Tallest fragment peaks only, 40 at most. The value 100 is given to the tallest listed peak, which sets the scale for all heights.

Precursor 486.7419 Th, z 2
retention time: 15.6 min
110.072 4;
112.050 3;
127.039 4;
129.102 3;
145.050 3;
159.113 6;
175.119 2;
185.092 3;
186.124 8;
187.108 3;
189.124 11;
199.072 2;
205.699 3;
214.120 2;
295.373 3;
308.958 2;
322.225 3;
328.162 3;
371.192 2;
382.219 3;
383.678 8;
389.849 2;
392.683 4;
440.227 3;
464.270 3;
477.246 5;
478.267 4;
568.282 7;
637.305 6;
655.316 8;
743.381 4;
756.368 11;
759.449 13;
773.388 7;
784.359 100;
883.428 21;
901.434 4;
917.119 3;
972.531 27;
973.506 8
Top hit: RPGEQSEVA (confidence 98%)
Chemical formula: C39H65N13O16
Precursor error: +2.1 ppm
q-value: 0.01
Protein: Neurabin-2 (PPP1R9B, Q96SB3)
Protein positions: 584-592
Taxon: Homo sapiens
Observed mass: 971.469 Da
Labelled peaks: 189.124 = y2+ | 328.162 = b6++ | 383.678 = b7-H2O++ | 392.683 = b7++ | 440.227 = b4+ | 568.282 = b5+ | 637.305 = b6-H2O+ | 655.316 = b6+ | 756.368 = a7+ | 784.359 = b7+ | 883.428 = b8+

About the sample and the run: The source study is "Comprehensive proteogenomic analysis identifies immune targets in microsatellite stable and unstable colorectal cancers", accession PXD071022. Source organism: Homo sapiens. Conditions of this sample: material: primary tumor tissue (colon); clinical group: colorectal adenocarcinoma; extract: HLA class I peptides (W6/32 immunoprecipitation). The peptides went into the measurement without being digested by a protease. MS used: Orbitrap Ascend.